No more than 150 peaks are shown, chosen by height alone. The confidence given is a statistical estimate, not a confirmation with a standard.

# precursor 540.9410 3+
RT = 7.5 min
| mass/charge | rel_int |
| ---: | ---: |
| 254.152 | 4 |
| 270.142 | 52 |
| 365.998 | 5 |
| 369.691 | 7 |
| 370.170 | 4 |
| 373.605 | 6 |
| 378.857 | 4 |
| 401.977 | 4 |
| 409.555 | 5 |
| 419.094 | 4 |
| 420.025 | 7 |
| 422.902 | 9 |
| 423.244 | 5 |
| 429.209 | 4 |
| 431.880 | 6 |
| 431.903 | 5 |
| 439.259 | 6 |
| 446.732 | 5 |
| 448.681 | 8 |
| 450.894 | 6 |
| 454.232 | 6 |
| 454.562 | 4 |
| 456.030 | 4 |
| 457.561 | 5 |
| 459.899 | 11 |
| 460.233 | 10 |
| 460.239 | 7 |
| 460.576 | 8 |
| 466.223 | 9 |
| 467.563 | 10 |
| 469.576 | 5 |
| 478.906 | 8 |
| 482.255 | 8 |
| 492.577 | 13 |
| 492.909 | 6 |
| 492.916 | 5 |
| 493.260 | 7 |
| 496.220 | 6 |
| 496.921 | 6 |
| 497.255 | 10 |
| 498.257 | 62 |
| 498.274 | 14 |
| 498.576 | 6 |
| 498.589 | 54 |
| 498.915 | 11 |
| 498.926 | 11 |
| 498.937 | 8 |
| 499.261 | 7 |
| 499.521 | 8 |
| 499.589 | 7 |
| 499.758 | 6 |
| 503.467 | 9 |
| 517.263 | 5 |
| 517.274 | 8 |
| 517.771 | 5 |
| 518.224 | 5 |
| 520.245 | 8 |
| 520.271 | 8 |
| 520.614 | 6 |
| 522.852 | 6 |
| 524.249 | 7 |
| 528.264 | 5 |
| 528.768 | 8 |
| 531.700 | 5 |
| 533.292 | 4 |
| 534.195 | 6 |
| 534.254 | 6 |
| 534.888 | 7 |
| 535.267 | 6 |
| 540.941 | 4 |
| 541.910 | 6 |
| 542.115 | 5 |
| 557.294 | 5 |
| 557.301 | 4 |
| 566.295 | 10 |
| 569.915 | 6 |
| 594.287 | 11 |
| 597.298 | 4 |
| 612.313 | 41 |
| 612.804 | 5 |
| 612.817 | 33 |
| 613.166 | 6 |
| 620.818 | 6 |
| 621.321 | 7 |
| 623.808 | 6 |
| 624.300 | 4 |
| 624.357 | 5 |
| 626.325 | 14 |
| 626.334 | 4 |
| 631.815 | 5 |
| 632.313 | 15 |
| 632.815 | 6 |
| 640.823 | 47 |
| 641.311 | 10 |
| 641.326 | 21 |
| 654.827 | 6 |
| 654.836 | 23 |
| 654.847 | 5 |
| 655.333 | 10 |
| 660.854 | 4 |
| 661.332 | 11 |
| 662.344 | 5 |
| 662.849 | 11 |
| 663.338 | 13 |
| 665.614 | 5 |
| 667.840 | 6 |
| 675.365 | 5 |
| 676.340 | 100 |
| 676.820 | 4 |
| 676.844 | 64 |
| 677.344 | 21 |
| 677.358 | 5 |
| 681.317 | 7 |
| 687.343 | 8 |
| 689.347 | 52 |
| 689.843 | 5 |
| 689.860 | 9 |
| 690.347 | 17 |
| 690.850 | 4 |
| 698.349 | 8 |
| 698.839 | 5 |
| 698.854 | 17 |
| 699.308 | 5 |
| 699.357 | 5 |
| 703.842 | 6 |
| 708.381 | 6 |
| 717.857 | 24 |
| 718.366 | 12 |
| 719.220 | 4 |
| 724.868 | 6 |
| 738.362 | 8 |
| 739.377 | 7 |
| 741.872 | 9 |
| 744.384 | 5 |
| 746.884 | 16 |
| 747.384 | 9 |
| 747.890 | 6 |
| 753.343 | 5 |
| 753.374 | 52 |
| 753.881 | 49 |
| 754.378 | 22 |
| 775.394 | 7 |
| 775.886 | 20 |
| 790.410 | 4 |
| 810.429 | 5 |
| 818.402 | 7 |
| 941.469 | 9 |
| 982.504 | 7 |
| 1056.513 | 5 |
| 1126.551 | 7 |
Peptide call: AGPSGPVGKDGRSGQPGP, probability 99%
Modifications: none; Elemental formula: C67H109N23O24; Mass error: -0.3 ppm; Explained intensity: 47%; Backbone bonds with an ion: 10 of 17; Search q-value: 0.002; Protein's organism: Mus musculus; Residues whose order the peaks leave open: P3-S4, P6-V7, G8-G11, R12-G14
Peak assignments: 254.15 int GPV, 270.14 y3, 370.17 b5, 498.26 y16+++, 498.59 y16+++ isotope, 498.93 y16+++ 2nd isotope, 499.26 y16+++ 3rd isotope, 517.26 y17+++, 524.25 y6-H2O, 528.26 y11++, 535.27 p-NH3+++, 540.94 p+++, 566.30 b7, 612.31 b14++, 612.82 b14++ isotope, 626.33 y13++, 654.84 y14++, 655.33 y14++ isotope, 667.84 b15-NH3++, 676.34 b15++, 676.84 b15++ isotope, 677.34 b15++ 2nd isotope, 689.35 y15-H2O++, 689.84 y15-H2O++ isotope, 698.35 y7, 724.87 b16++, 738.36 y8-NH3, 744.38 b17-H2O++, 746.88 y16++, 747.38 y16++ isotope, 747.89 y16++ 2nd isotope, 753.37 b17++, 753.88 b17++ isotope, 754.38 b17++ 2nd isotope, 775.39 y17++

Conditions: Sample from Mus musculus. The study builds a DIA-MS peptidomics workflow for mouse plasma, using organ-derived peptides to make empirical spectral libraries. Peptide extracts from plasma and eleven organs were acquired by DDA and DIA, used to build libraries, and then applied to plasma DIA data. Digestion protocol: none (no protease). Which instrument? timsTOF HT.